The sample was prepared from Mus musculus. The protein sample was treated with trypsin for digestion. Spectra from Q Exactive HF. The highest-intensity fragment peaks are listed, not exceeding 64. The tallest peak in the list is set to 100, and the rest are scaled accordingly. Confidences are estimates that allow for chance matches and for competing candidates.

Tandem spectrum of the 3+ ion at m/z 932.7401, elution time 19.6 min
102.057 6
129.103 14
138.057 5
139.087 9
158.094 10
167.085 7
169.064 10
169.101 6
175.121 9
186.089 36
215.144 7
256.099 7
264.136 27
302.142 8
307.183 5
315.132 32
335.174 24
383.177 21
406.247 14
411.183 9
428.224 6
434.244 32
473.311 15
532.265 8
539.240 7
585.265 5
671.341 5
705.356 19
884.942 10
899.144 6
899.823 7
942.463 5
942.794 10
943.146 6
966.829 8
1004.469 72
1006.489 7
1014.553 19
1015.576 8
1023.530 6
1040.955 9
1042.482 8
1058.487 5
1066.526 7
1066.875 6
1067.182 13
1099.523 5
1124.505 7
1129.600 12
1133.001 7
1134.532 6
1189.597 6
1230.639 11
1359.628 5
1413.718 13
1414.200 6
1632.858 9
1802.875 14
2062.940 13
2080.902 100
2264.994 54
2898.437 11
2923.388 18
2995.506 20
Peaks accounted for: 175.121 -> y1; 2080.902 -> y19; 1040.955 -> y19 2+; 2264.994 -> y21; 1133.001 -> y21 2+; 158.094 -> y1-NH3; 411.183 -> y7-H2O 2+; 1124.505 -> y21-NH3 2+; 167.085 -> b2-H3PO4; 264.136 -> b3-H3PO4; 335.174 -> b4-H3PO4; 434.244 -> b5-H3PO4
Interpretation: S[Phospho]PPAVPSPPSSTDHSSQFANFNDSSR, probability 60%; else something unlisted, probability 40%
Neutral mass: 2795.198 Da